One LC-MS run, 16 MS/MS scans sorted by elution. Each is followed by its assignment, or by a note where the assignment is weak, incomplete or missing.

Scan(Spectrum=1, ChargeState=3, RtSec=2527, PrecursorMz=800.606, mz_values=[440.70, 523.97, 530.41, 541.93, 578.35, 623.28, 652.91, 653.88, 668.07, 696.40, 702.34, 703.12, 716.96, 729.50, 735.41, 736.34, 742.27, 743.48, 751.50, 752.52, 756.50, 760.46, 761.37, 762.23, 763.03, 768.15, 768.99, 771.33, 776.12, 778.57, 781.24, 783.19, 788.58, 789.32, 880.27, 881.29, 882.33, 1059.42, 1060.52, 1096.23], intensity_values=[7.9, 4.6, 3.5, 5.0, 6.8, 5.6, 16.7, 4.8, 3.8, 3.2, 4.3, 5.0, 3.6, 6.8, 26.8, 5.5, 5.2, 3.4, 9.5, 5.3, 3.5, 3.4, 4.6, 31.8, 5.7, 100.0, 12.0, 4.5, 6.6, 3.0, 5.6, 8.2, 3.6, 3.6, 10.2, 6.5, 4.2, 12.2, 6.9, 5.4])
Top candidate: KKGS[Phospho]LDS[Phospho]DNDDS[Phospho]DC[Carbamidomethyl]PYSEK
Conf.: uncertain
Other possibilities: KKGSLDSDNDDS[Phospho]DC[Carbamidomethyl]PY[Phospho]S[Phospho]EK (outside chance)
Observed mass: 2398.796 Da
Ion assignments (best match):
| m/z | ion |
|---|---|
| 768.15 | parent-H3PO4+++ |
| 880.27 | y7-H2O or b14-H2O++ |
| 751.50 | b12++ |
| 783.19 | y6 |
| 623.28 | y5 |
| 541.93 | y9-H3PO4++ |
| 760.46 | b13-H3PO4++ |

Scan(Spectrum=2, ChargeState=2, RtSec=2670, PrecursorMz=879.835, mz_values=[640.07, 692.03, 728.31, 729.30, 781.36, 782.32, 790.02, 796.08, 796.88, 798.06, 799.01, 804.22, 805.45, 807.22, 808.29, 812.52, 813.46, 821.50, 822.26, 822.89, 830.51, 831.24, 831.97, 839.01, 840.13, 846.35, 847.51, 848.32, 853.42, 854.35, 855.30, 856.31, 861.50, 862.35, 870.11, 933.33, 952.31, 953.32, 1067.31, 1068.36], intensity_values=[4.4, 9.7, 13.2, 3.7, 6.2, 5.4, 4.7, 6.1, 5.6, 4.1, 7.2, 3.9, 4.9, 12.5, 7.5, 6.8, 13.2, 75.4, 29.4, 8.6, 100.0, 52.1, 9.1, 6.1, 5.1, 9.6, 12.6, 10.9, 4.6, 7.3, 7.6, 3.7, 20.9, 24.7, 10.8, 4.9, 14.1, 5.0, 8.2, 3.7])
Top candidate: MFSNPDN[Deamidated]GS[Phospho]PAM[Oxidation]THR
Conf.: uncertain
Observed mass: 1757.655 Da
Ion assignments:
| m/z | ion |
|---|---|
| 830.51 | parent-H3PO4++ |
| 952.31 | y8 |
| 728.31 | y6 |
| 807.22 | b7 |
| 1067.31 | y9 |
| 808.29 | b7 13C |
| 854.35 | y8-H3PO4 |
| 953.32 | y8 13C |
| 933.33 | b9-H3PO4 |
| 1068.36 | y9 13C |
| 729.30 | y6 13C |

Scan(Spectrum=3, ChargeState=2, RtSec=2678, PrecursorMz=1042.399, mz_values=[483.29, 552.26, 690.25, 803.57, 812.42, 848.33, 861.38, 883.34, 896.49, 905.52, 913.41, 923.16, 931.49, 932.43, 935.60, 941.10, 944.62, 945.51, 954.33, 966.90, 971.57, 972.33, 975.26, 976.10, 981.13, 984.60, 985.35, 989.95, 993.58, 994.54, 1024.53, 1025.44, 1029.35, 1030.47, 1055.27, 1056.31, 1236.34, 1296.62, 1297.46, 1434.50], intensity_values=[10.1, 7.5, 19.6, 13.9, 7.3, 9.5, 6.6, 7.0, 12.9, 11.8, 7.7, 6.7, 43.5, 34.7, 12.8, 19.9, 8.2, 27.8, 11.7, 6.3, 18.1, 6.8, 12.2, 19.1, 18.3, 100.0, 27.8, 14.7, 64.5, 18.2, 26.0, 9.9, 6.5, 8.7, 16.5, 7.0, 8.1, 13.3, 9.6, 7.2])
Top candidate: KPASVS[Phospho]PTT[Phospho]PTS[Phospho]PTEGEAS
Conf.: uncertain
Other possibilities: KPASVS[Phospho]PTT[Phospho]PT[Phospho]SPTEGEAS (outside chance); KPASVS[Phospho]PT[Phospho]TPTS[Phospho]PTEGEAS (outside chance); KPAS[Phospho]VSPTT[Phospho]PTS[Phospho]PTEGEAS (outside chance)
Source protein: Cytoplasmic dynein 1 light intermediate chain 1 (Dync1li1, Q8R1Q8)
Taxon: Mus musculus
Observed mass: 2082.783 Da
Ion assignments (best match):
| m/z | ion |
|---|---|
| 993.58 | parent-H3PO4++ |
| 931.49 | b9-H3PO4 |
| 941.10 | b18-H3PO4++ |
| 690.25 | y7 |
| 1055.27 | y10 |
| 989.95 | b18++ |
| 1296.62 | b12-H3PO4 |
| 905.52 | b17-H3PO4++ |
| 954.33 | b17++ |
| 483.29 | b5 |
| 1297.46 | b12-H3PO4 13C |
| 848.33 | b8 |
| 1236.34 | y11 |
| 552.26 | b6-H3PO4 |
| 812.42 | b15-H3PO4++ |
| 1434.50 | y13 |
| 1056.31 | y10 13C |
| 861.38 | b15++ |
| 1029.35 | b9 |

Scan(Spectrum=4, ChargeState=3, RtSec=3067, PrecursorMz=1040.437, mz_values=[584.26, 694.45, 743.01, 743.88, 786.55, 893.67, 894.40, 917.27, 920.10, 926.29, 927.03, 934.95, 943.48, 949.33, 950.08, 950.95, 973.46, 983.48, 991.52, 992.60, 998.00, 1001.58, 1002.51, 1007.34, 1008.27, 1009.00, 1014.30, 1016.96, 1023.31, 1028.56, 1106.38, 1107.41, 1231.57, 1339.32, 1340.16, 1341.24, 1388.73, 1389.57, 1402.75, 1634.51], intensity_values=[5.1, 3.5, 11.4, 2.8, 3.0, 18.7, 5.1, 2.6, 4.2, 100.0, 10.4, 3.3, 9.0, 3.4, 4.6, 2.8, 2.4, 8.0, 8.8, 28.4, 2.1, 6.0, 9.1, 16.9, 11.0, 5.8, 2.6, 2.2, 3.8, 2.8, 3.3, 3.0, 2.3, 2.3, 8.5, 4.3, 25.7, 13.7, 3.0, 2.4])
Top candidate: GGSLGC[Carbamidomethyl]QTETDPDTQSPPYM[Oxidation]GATS[Phospho]PPKDK selected as M+1
Conf.: favoured
Other possibilities: GGSLGC[Carbamidomethyl]QTETDPDTQSPPY[Phospho]M[Oxidation]GATSPPKDK selected as M+1 (outside chance); GGSLGC[Carbamidomethyl]QTETDPDTQSPPYM[Oxidation]GAT[Phospho]SPPKDK selected as M+1 (outside chance)
Source protein: Protein piccolo (Pclo, Q9QYX7)
Taxon: Mus musculus
Observed mass: 3118.289 Da (M+1 peak)
Ion assignments (best match):
| m/z | ion |
|---|---|
| 743.01 | y13++ |
| 1002.51 | y27+++ |
| 991.52 | b10 |
| 584.26 | y5 |
| 1106.38 | b11 |
| 1402.75 | y25++ |
| 786.55 | y14++ |
| 1634.51 | b16 |
| 998.00 | y18-H2O++ |

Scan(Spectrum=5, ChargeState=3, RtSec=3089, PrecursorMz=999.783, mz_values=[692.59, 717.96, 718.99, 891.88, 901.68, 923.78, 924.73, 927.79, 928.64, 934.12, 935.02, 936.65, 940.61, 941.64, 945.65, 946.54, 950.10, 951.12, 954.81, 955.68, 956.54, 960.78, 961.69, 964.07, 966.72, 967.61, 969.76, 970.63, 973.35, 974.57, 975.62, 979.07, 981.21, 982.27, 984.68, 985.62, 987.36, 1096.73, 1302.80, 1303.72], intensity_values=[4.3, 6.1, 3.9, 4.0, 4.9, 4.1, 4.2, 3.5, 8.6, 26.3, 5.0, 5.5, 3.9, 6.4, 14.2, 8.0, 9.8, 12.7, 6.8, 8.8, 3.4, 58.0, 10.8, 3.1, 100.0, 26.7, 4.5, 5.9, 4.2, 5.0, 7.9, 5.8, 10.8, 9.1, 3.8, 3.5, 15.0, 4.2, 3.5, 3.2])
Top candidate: SHS[Phospho]PTHTPT[Phospho]PETKPPTEDELHQQIK selected as M+2
Conf.: outside chance
Other possibilities: SHS[Phospho]PTHT[Phospho]PTPETKPPTEDELHQQIK selected as M+2 (outside chance); S[Phospho]HSPTHTPT[Phospho]PETKPPTEDELHQQIK selected as M+2 (outside chance); S[Phospho]HSPTHT[Phospho]PTPETKPPTEDELHQQIK selected as M+2 (outside chance)
Observed mass: 2996.327 Da (M+2 peak)
Ion assignments (best match):
| m/z | ion |
|---|---|
| 966.72 | parent-H3PO4+++ |
| 987.36 | y17-H3PO4++ |
| 945.65 | y16++ |
| 928.64 | b16++ |
| 1302.80 | y22++ |

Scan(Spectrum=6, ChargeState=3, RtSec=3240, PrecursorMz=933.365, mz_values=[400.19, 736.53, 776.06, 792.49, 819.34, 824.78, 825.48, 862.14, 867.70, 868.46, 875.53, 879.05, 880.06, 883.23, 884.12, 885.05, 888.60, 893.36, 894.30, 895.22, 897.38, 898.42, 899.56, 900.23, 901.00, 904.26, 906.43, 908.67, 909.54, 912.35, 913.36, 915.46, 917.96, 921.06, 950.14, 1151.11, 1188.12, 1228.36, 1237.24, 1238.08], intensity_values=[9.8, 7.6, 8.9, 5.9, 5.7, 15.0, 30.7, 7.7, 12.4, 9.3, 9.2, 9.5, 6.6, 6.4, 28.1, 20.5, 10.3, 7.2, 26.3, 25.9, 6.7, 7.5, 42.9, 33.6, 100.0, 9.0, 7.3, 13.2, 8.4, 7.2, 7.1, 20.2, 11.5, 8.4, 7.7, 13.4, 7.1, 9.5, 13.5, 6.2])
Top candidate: SGT[Phospho]PPRPGSVT[Phospho]NMQADEC[Carbamidomethyl]TAT[Phospho]PQR
Conf.: outside chance
Other possibilities: SGT[Phospho]PPRPGS[Phospho]VTNMQADEC[Carbamidomethyl]TAT[Phospho]PQR (outside chance); S[Phospho]GTPPRPGS[Phospho]VTNMQADEC[Carbamidomethyl]TAT[Phospho]PQR (outside chance); S[Phospho]GTPPRPGSVT[Phospho]NMQADEC[Carbamidomethyl]TAT[Phospho]PQR (outside chance)
Observed mass: 2797.073 Da
Ion assignments (best match):
| m/z | ion |
|---|---|
| 901.00 | parent-H3PO4+++ |
| 899.56 | b9-H2O |
| 825.48 | y21+++ |
| 894.30 | b17-H3PO4++ |
| 1237.24 | y21++ |
| 1151.11 | b21-H3PO4++ |
| 400.19 | y3 |
| 1228.36 | y10 |
| 879.05 | b16++ |
| 1188.12 | y21-H3PO4++ |
| 819.34 | b9-H3PO4 |

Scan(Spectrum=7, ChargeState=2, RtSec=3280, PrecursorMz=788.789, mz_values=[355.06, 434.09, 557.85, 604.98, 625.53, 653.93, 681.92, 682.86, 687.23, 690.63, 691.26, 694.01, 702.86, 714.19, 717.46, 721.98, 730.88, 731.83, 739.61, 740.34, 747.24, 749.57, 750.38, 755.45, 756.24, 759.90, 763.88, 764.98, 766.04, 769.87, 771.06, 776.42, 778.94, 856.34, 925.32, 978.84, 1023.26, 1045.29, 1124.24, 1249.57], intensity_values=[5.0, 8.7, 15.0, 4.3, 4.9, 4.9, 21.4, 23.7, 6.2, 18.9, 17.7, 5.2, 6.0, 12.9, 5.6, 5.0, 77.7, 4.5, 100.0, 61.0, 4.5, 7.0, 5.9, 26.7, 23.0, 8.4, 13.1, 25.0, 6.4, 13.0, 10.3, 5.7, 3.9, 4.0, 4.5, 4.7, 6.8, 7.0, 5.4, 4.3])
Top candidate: TAS[Phospho]LTS[Phospho]AAS[Phospho]IDGSR
Conf.: uncertain
Other possibilities: TAS[Phospho]LTS[Phospho]AASIDGS[Phospho]R (outside chance); T[Phospho]ASLTS[Phospho]AAS[Phospho]IDGSR (outside chance)
Observed mass: 1575.563 Da
Ion assignments (best match):
| m/z | ion |
|---|---|
| 739.61 | parent-H3PO4++ |
| 714.19 | y6 |
| 434.09 | y4 |
| 1045.29 | b10-H3PO4 |
| 1023.26 | y9 |
| 687.23 | y7-H3PO4 |
| 702.86 | y12++ |
| 1124.24 | y10 |
| 355.06 | b4-H3PO4 |
| 653.93 | y12-H3PO4++ |
| 925.32 | y9-H3PO4 |
| 856.34 | y8 |

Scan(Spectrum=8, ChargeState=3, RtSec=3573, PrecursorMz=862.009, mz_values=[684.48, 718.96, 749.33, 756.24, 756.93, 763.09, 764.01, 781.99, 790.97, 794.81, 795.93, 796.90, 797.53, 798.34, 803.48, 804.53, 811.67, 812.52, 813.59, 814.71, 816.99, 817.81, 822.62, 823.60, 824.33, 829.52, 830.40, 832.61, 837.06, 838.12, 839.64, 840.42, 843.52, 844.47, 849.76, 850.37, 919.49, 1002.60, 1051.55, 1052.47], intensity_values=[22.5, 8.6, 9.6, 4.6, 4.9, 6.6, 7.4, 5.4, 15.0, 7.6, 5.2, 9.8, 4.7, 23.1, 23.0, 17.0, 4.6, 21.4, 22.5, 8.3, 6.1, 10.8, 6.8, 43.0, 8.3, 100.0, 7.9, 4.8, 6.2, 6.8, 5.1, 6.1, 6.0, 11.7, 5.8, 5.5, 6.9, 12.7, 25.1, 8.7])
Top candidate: LSTT[Phospho]PS[Phospho]PTNS[Phospho]LHEDGVDDFRR
Conf.: outside chance
Other possibilities: LS[Phospho]TTPS[Phospho]PTNS[Phospho]LHEDGVDDFRR (outside chance); LST[Phospho]TPS[Phospho]PTNS[Phospho]LHEDGVDDFRR (outside chance)
Observed mass: 2583.005 Da
Ion assignments (best match):
| m/z | ion |
|---|---|
| 829.52 | parent-H3PO4+++ |
| 1051.55 | y17++ |
| 803.48 | b13++ |
| 844.47 | b7 |
| 919.49 | y15++ |
| 840.42 | b15-H3PO4++ |

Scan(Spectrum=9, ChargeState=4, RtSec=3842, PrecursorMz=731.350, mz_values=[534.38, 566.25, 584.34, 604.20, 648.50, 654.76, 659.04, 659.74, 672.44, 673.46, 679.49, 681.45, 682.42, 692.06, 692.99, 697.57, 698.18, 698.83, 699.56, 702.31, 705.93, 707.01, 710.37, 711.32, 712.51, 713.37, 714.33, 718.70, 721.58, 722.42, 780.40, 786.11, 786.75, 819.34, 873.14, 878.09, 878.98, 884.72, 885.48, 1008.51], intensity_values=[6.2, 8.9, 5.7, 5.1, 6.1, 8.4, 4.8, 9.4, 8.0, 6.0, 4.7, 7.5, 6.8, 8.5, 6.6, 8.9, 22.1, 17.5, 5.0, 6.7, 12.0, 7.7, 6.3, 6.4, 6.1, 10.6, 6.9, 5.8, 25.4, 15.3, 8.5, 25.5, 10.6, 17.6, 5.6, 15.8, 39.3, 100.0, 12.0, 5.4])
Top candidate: GNVPVVLNNPYSENEQSPASGKQS[Phospho]PTK selected as M+1
Conf.: outside chance
Other possibilities: GNVPVVLNNPYSENEQS[Phospho]PASGKQSPTK selected as M+1 (outside chance)
Observed mass: 2921.371 Da (M+1 peak)
Ion assignments (best match):
| m/z | ion |
|---|---|
| 884.72 | y24+++ |
| 819.34 | y22+++ |
| 878.09 | y16++ or b16++ |
| 566.25 | b6 |
| 679.49 | b7 |

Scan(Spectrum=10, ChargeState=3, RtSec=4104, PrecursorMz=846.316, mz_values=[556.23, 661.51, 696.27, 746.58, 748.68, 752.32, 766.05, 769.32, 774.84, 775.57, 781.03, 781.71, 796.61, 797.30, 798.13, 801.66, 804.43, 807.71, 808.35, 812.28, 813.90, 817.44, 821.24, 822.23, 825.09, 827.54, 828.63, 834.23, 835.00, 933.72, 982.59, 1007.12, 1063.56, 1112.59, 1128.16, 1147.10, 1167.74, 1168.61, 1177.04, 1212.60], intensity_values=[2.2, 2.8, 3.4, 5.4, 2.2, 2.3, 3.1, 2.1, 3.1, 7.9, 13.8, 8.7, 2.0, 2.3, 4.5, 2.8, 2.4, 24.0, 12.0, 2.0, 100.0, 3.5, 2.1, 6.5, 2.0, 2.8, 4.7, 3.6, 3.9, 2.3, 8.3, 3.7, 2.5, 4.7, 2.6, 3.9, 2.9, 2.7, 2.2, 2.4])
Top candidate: IAELEEERS[Phospho]QGS[Phospho]TSNS[Phospho]DWMK
Conf.: outside chance
Other possibilities: IAELEEERS[Phospho]QGS[Phospho]TS[Phospho]NSDWMK (outside chance); IAELEEERS[Phospho]QGSTS[Phospho]NS[Phospho]DWMK (outside chance); IAELEEERS[Phospho]QGS[Phospho]T[Phospho]SNSDWMK (outside chance)
Observed mass: 2535.926 Da
Ion assignments (best match):
| m/z | ion |
|---|---|
| 813.90 | parent-H3PO4+++ |
| 982.59 | y15-H2O++ |
| 1112.59 | y17++ |
| 1147.10 | b19-H3PO4++ |
| 696.27 | b12-H3PO4++ |
| 1128.16 | y18-H3PO4++ |
| 1063.56 | y17-H3PO4++ |
| 1212.60 | y19++ |
| 1177.04 | y18++ |
| 556.23 | b5 |

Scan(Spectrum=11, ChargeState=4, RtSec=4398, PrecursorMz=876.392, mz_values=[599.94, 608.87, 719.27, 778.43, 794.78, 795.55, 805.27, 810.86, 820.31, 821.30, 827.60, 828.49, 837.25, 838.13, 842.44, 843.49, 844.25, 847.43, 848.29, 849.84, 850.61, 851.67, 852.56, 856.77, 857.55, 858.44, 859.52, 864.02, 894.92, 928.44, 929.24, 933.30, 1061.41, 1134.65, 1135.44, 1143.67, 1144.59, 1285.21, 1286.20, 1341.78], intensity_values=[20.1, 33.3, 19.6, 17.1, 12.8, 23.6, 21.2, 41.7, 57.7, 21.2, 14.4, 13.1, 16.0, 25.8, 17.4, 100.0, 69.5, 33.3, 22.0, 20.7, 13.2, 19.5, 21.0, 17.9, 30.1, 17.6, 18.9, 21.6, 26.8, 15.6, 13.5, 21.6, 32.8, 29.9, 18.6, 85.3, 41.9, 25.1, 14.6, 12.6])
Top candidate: GKETPEPLVEEGPQS[Phospho]PEGESQPWLTDDADQR selected as M+1
Conf.: uncertain
Other possibilities: GKETPEPLVEEGPQSPEGES[Phospho]QPWLTDDADQR selected as M+1 (outside chance); GKET[Phospho]PEPLVEEGPQSPEGESQPWLTDDADQR selected as M+1 (outside chance)
Observed mass: 3501.539 Da (M+1 peak)
Ion assignments (best match):
| m/z | ion |
|---|---|
| 1143.67 | b21++ |
| 820.31 | y7 |
| 608.87 | y10++ |
| 1134.65 | b21-H2O++ |
| 1285.21 | b23++ |
| 933.30 | y8 |
| 821.30 | y7 13C |
| 852.56 | b8 |
| 719.27 | y6 |
| 851.67 | parent-H3PO4++++ |
| 1341.78 | b24++ |

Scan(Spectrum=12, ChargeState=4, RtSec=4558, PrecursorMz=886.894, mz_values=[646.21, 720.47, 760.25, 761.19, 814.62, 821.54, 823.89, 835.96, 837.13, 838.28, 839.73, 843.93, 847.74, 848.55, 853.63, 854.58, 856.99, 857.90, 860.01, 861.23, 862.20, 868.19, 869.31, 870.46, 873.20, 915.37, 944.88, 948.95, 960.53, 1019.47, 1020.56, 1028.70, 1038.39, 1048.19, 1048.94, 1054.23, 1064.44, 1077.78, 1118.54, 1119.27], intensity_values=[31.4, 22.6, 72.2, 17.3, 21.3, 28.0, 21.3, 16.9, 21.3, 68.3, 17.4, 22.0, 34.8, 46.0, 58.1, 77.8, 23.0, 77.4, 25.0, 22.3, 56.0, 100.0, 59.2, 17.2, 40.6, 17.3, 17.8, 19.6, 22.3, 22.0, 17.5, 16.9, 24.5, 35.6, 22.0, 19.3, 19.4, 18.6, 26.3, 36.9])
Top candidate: AELAPETTET[Phospho]PVET[Phospho]PETVQATDLSLNPEEGSK selected as M+1
Conf.: outside chance
Other possibilities: AELAPETTET[Phospho]PVETPETVQAT[Phospho]DLSLNPEEGSK selected as M+1 (outside chance); AELAPETTET[Phospho]PVETPET[Phospho]VQATDLSLNPEEGSK selected as M+1 (outside chance)
Observed mass: 3543.547 Da (M+1 peak)
Ion assignments (best match):
| m/z | ion |
|---|---|
| 760.25 | y7 |
| 862.20 | parent-H3PO4++++ |
| 873.20 | y8 |
| 1048.19 | y19++ |
| 646.21 | y6 |
| 960.53 | y9 |
| 1019.47 | b18-H2O++ |
| 761.19 | y7 13C |
| 1028.70 | b18++ |

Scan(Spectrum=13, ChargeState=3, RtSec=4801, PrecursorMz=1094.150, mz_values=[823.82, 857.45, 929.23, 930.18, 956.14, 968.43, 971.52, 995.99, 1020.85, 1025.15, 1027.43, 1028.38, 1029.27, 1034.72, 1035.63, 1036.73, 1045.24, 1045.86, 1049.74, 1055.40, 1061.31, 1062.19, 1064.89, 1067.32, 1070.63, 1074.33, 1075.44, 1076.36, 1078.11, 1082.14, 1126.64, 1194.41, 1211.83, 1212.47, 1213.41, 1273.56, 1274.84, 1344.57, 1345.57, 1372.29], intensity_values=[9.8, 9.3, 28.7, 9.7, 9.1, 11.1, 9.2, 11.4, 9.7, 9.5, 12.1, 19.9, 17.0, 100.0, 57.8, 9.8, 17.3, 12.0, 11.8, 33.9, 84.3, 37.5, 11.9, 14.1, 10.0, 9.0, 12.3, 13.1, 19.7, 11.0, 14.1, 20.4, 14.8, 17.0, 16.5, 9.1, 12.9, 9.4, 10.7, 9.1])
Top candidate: GSSEAS[Phospho]PSRDASPGGPGGPGFASTDISMYTLSR selected as M+1
Conf.: uncertain
Other possibilities: GSS[Phospho]EASPSRDASPGGPGGPGFASTDISMYTLSR selected as M+1 (outside chance); GS[Phospho]SEASPSRDASPGGPGGPGFASTDISMYTLSR selected as M+1 (outside chance); GSSEASPS[Phospho]RDASPGGPGGPGFASTDISMYTLSR selected as M+1 (outside chance)
Source protein: Voltage-dependent calcium channel gamma-8 subunit (Cacng8, Q8VHW2)
Taxon: Mus musculus
Observed mass: 3279.428 Da (M+1 peak)
Ion assignments (best match):
| m/z | ion |
|---|---|
| 1034.72 | y21++ |
| 1061.31 | parent-H3PO4+++ |
| 929.23 | y18++ |
| 1194.41 | b12-H2O |
| 1078.11 | y22++ |
| 1212.47 | b12 |
| 1027.43 | b11-H3PO4 |
| 968.43 | b21++ |
| 1344.57 | y12 |
| 857.45 | y7 |
| 1273.56 | y11 |

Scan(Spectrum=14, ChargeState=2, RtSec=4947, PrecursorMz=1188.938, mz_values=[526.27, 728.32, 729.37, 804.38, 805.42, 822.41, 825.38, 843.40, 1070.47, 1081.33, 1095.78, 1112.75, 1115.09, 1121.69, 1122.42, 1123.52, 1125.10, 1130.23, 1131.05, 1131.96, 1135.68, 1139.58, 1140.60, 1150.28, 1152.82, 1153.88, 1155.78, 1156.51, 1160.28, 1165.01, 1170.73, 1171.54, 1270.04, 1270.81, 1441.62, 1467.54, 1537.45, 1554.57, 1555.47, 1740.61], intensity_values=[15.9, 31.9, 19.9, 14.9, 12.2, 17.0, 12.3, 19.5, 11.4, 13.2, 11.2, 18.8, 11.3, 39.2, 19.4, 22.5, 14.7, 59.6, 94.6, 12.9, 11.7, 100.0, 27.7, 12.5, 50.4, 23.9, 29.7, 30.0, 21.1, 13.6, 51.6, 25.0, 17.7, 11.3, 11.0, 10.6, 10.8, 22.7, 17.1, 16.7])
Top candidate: SGMSSWWSS[Phospho]DDNLDSDSTYR selected as M+1
Conf.: probable
Other possibilities: SGMSSWWS[Phospho]SDDNLDSDSTYR selected as M+1 (outside chance)
Monoisotopic mass: 2374.8686 Da
Intensity explained: 30%
Source protein: Disks large-associated protein 2 (Dlgap2, Q8BJ42)
Taxon: Mus musculus
Observed mass: 2375.861 Da (M+1 peak)
Ion assignments (best match):
| m/z | ion |
|---|---|
| 1139.58 | parent-H3PO4++ |
| 728.32 | y6 |
| 1554.57 | y13 |
| 843.40 | y7 |
| 1555.47 | y13 13C |
| 822.41 | b7 |
| 1740.61 | y14 |
| 526.27 | y4 |
| 804.38 | b7-H2O |
| 825.38 | y7-H2O |
| 1070.47 | y9 |
| 1537.45 | y13-NH3 |
| 1467.54 | y12 |

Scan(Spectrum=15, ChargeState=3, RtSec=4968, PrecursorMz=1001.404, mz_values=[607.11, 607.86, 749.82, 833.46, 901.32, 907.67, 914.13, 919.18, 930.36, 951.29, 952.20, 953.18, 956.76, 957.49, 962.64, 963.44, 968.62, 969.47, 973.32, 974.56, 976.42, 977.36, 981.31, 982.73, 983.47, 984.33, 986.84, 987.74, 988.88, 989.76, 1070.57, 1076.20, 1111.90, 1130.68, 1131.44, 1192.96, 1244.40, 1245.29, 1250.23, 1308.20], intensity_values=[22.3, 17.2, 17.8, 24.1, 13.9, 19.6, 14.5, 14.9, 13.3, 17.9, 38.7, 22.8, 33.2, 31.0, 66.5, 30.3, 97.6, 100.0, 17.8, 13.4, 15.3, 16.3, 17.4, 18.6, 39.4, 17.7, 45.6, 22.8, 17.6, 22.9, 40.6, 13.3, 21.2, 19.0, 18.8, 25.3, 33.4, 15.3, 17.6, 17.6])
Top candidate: GYSYFTGSS[Phospho]PPLS[Phospho]PSTPSESPTFS[Phospho]PGK
Conf.: outside chance
Other possibilities: GYSYFTGSS[Phospho]PPLS[Phospho]PSTPSES[Phospho]PTFSPGK (outside chance)
Observed mass: 3001.190 Da
Ion assignments (best match):
| m/z | ion |
|---|---|
| 968.62 | parent-H3PO4+++ |
| 986.84 | y18++ |
| 1070.57 | y19++ |
| 1192.96 | y22++ |
| 833.46 | y15++ |
| 749.82 | y14++ |

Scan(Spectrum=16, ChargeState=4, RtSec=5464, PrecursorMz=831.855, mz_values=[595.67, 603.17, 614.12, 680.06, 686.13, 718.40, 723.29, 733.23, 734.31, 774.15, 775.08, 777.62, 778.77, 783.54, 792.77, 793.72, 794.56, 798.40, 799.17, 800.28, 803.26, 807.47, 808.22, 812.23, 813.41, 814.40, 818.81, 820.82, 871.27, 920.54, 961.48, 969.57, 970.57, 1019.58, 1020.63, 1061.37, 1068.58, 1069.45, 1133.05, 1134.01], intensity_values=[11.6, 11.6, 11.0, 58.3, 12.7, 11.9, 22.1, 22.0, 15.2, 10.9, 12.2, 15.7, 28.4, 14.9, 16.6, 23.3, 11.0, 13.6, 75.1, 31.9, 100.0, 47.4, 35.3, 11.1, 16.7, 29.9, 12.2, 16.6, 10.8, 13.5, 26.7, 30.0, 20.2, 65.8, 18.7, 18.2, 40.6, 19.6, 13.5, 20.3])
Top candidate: DTSSNDINGGVEPTPSTVST[Phospho]PS[Phospho]PS[Phospho]ADLLGLR
Conf.: outside chance
Other possibilities: DTSSNDINGGVEPT[Phospho]PSTVSTPS[Phospho]PS[Phospho]ADLLGLR (outside chance); DTSSNDINGGVEPTPSTVS[Phospho]TPS[Phospho]PS[Phospho]ADLLGLR (outside chance); DTSSNDINGGVEPT[Phospho]PSTVST[Phospho]PS[Phospho]PSADLLGLR (outside chance)
Observed mass: 3323.391 Da
Ion assignments (best match):
| m/z | ion |
|---|---|
| 1019.58 | y19-H3PO4++ or y18++ |
| 807.47 | parent-H3PO4++++ |
| 1068.58 | y19++ |
| 969.57 | y17++ |
| 961.48 | b10 |
| 733.23 | b7 |
| 1133.05 | y20++ |
| 603.17 | b6-NH3 |

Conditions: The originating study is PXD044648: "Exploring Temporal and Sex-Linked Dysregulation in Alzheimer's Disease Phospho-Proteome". The sample is from Mus musculus. Proteolysis: trypsin. Fragmentation was carried out by CID, with LTQ Orbitrap Elite as the instrument. Expect fragment mass errors of up to 0.5 m/z.